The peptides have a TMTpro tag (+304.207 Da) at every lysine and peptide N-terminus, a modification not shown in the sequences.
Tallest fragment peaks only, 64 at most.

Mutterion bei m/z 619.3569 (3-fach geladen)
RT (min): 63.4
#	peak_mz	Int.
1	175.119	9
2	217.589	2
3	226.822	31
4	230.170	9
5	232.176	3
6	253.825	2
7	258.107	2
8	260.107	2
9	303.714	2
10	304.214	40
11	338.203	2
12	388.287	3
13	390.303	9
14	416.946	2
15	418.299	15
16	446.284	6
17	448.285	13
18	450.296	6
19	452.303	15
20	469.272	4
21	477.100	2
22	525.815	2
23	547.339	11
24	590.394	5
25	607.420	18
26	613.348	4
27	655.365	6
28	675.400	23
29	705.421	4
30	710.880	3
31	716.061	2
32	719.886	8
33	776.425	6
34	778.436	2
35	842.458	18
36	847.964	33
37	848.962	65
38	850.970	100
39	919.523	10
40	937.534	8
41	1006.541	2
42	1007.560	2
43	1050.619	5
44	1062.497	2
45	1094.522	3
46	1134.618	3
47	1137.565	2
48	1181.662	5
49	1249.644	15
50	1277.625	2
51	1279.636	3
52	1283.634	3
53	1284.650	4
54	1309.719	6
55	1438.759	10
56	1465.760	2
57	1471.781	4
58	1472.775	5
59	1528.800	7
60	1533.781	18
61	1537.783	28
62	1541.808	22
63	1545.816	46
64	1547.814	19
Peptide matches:
  IEQMLSQDKR | 0.99
PTMs: only the fixed ones; Elemental formula: C67[13C]14H140N18[15N]4O24S; Monoisotopic mass: 1855.0483 Da; Error: +0.3 ppm; Explained intensity: 30%; Backbone bonds with an ion: 8 of 9; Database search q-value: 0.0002; Order not shown by the fragments: S6-Q7
Marked peaks:
y1 +R 175.119
y2 +K 607.420
y2²⁺ 304.214
y5 +SQD 937.534
y5²⁺ 469.272
y6 +L 1050.619
y6²⁺ 525.815
y7 +M 1181.662
y8 +Q 1309.719
y8²⁺ 655.365
y9 +E 1438.759
y9²⁺ 719.886
b1 +I 418.299
b2 +E 547.339
b3 +Q 675.400
b5 +ML 919.523
b7 +SQ 1134.618
b8 +D 1249.644
y2-NH3 590.394
y3-NH3 705.421
y9-H2O²⁺ 710.880
a1 390.303
p-H2O³⁺ 613.348

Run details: For digestion, trypsin was used. Which instrument? Orbitrap Fusion Lumos.